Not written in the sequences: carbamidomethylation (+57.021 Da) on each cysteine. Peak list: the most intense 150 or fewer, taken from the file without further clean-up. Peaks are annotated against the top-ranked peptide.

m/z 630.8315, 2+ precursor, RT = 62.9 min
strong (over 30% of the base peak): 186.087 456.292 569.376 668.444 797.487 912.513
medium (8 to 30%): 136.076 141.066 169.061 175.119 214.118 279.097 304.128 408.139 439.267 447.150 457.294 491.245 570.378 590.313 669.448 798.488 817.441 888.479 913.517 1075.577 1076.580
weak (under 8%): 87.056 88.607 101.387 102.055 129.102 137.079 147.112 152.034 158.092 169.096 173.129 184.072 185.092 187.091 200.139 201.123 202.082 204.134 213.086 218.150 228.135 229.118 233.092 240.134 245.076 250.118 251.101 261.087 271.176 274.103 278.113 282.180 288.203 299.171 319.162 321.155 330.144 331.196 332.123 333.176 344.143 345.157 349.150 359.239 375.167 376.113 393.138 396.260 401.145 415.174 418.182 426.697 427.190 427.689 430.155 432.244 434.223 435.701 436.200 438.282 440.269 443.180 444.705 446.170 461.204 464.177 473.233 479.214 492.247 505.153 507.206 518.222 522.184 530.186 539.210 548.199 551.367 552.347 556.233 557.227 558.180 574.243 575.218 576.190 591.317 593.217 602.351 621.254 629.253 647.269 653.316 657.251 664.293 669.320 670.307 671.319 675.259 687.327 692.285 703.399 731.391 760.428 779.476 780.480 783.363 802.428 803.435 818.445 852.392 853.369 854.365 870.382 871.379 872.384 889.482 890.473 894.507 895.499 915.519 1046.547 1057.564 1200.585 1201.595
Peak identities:
87.056  immonium N
102.055  immonium E
136.076  immonium Y
137.079  immonium Y M+1
158.092  a2
169.061  b2-17
169.096  int PA
175.119  y1
186.087  b2
187.091  b2 M+1
201.123  int EV-28
229.118  int EV
245.076  int DE
250.118  int NY-28
251.101  int YD-28
271.176  y2-17
278.113  int NY
279.097  int YD
282.180  int IPA
288.203  y2
321.155  a3
332.123  b3-17
344.143  int DEV
349.150  b3
359.239  y3
393.138  int NYD
408.139  int YDE
438.282  y4-18
439.267  y4-17
440.269  y4-17 M+1
446.170  b4-18
447.150  b4-17
456.292  y4
457.294  y4 M+1
464.177  b4
507.206  int YDEV
522.184  int NYDE
552.347  y5-17
569.376  y5
570.378  y5 M+1
576.190  b5-17
593.217  b5
664.293  a6
668.444  y6
669.448  y6 M+1
675.259  b6-17
692.285  b6
779.476  y7-18
780.480  y7-18 M+1
797.487  y7
798.488  y7 M+1
894.507  y8-18
912.513  y8
913.517  y8 M+1
1057.564  y9-18
1075.577  y9
1076.580  y9 M+1
Sequence: ANYDEVIPALR, probability 99%
Elemental formula: C56H89N15O18; Calculated mass: 1259.6510 Da; Precursor mass error: -2.0 ppm; Matched intensity: 71%; Measured neutral mass: 1259.648 Da
Likely also present: QTETNLNSIAGGLVGTDAK [z=3] - y1 147.112, y2 218.150, y3 333.176, y4 434.223, y5 491.245, b5 574.243, y6 590.313, b6 687.327, y7 703.399, y9 817.441, y10 888.479

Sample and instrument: In terms of species, the sample is from Segatella baroniae B14. Sample details: strain: B14; material: cells; medium: M2-B. Enzymatic digestion was performed using trypsin. Fragmentation: HCD; instrument: Q Exactive HF.